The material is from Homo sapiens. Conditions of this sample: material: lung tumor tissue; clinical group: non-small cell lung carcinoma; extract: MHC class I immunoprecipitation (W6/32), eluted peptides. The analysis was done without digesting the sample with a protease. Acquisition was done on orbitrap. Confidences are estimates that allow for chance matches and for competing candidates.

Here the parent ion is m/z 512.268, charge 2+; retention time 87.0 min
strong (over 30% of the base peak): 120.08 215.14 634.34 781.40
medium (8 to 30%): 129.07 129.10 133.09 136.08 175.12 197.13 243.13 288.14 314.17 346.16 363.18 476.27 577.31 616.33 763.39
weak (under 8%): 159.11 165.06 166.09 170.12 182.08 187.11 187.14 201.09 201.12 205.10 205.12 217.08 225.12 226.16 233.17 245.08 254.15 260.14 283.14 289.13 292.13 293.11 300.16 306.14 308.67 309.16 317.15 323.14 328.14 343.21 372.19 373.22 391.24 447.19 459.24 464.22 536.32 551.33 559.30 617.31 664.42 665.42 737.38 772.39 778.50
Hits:
* EIFGTIGMR, probability 99%
Modifications: none; Chemical formula: C45H74N12O13S; Calculated monoisotopic mass: 1022.5219 Da; Protein match: Protein arginine N-methyltransferase 1 (PRMT1, Q99873); Position in protein: 330-338; Measured neutral mass: 1022.521 Da; Order not shown by the fragments: E1-I2, G7-M8
Fragment annotation: 781.40 y7 | 215.14 a2 | 120.08 imm. F | 634.34 y6 | 363.18 y3 | 476.27 y4 | 243.13 b2 | 577.31 y5 | 175.12 y1 | 763.39 y7-H2O | 616.33 y6-H2O | 346.16 y3-NH3 | 288.14 internal FGT-H2O | 306.14 internal FGT | 205.10 internal FG | 459.24 y4-NH3 | 308.67 y6-H2O^2 | 225.12 b2-H2O | 309.16 y6-NH3^2 | 617.31 y6-NH3 | 372.19 b3-H2O | 289.13 y2-NH3 | 559.30 y5-H2O